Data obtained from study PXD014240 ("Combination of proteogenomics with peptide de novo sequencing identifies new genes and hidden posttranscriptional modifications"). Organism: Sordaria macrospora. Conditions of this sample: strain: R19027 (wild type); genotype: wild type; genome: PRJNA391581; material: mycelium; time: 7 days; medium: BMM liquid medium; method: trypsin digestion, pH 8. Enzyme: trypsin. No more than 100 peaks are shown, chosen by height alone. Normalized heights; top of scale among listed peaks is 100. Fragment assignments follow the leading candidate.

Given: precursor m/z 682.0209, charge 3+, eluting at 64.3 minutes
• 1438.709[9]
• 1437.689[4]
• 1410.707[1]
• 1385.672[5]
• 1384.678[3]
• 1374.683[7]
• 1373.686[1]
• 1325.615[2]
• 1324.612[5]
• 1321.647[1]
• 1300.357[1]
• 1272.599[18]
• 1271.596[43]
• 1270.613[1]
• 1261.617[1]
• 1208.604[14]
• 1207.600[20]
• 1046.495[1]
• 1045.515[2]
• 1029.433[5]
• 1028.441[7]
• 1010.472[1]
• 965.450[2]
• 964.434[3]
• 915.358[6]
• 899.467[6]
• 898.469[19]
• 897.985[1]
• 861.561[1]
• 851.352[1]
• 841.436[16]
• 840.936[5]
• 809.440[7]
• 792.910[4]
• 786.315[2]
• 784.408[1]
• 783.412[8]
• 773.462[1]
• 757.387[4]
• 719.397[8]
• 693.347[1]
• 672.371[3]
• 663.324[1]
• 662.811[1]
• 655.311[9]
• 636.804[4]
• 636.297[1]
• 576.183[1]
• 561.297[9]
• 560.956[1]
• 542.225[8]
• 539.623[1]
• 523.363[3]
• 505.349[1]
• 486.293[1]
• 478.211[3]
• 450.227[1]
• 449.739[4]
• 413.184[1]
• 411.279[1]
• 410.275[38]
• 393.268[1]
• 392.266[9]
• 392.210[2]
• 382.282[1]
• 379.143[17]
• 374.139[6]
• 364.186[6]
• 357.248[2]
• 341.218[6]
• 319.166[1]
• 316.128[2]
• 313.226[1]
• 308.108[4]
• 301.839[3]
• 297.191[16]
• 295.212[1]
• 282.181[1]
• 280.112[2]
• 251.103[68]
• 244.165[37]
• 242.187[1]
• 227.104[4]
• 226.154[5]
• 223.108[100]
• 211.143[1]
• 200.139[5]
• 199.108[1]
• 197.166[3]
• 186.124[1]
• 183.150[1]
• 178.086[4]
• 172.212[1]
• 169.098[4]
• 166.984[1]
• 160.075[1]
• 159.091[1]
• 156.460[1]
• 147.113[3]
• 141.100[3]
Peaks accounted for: 141.10 is int PA-CO, 147.11 is y1, 159.09 is immonium W, 169.10 is int PA, 183.15 is int LP-CO, 199.11 is int PE-CO, 200.14 is int AK, 211.14 is int LP, 223.11 is a2, 226.15 is y2-H2O, 227.10 is int PE, 242.19 is int KL, 244.17 is y2, 251.10 is b2, 282.18 is int LPA, 297.19 is int PAK, 313.23 is int AKL, 316.13 is int EW, 357.25 is y3, 364.19 is b3, 374.14 is int PEM[Oxidation], 392.21 is y6-H2O++, 410.28 is int LPAK, 411.28 is int LPAK iso1, 413.18 is int PEW, 449.74 is y7++, 486.29 is y4, 542.23 is int PEWE, 560.96 is y14+++, 636.30 is y10++, 655.31 is int PEWEI, 672.37 is y5, 773.46 is b7, 783.41 is y6-H2O, 784.41 is y6-H2O iso1, 786.32 is int PEM[Oxidation]PEW, 840.94 is y14++, 898.47 is y7, 899.47 is y7 iso1, 1207.60 is y10-CH4SO, 1208.60 is y10-CH4SO iso1, 1271.60 is y10, 1272.60 is y10 iso1, 1384.68 is y11
Peptide: SYLPAKLPEM[Oxidation]PEWEIPK [99%]
Molecular formula: C96H146N20O27S
Calculated monoisotopic mass: 2043.0387 Da
Precursor mass error: +1.1 ppm
Share of listed intensity explained: 71%
Backbone bonds with an ion: 10 of 16
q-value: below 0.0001
Order not shown by the fragments: S1-Y2, P4-K6, P8-M10, P11-E12